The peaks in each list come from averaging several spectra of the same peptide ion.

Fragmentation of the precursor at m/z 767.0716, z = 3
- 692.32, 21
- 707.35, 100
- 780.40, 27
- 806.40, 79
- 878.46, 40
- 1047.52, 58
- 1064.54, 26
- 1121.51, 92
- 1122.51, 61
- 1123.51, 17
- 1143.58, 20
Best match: IVHDELVQLMGGEVSDIVFAK
Confidence in the match: probable, 90%
Not ruled out: none found
Modified residues: none
Molecular formula: C103H167N25O32S
Peaks accounted for: 692.32 [y6]; 707.35 [b6]; 806.40 [b7]; 878.46 [y8]; 1047.52 [b9]; 1064.54 [y10]; 1121.51 [y11]; 1122.51 [y11 13C]

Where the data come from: The specimen is from Zea mays. Precursors were fragmented using HCD. The fragment scans are low resolution (about ±0.5 m/z).